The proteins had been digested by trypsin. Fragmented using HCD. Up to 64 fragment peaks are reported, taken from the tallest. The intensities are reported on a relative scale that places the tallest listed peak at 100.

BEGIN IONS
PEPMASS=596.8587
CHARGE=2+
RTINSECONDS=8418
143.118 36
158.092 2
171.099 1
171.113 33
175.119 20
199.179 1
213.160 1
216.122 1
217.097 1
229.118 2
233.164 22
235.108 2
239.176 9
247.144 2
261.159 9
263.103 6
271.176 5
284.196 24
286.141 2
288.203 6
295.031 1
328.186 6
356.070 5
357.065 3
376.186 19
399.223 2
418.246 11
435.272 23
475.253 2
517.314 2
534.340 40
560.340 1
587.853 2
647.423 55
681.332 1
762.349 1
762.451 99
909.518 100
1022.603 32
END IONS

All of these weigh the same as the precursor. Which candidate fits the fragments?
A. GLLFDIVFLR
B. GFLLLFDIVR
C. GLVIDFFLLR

GLLFDIVFLR, listed as A. Matched b and y ions by option: 10 for A, 2 for B and 4 for C.

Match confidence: 99%
Marked peaks: a2 at 143.118, y1-NH3 at 158.092, b2 at 171.113, y1 at 175.119, internal-IV at 213.160, internal-DI at 229.118, internal-LF-CO at 233.164, internal-FD-CO at 235.108, internal-VF at 247.144, internal-LF at 261.159, internal-FD at 263.103, y2-NH3 at 271.176, b3 at 284.196, y2 at 288.203, internal-DIV at 328.186, internal-LFD at 376.186, y3-NH3 at 418.246, y3 at 435.272, internal-FDIV at 475.253, y4-NH3 at 517.314, y4 at 534.340, p-H2O++ at 587.853, y5 at 647.423, y6 at 762.451, y7 at 909.518, y8 at 1022.603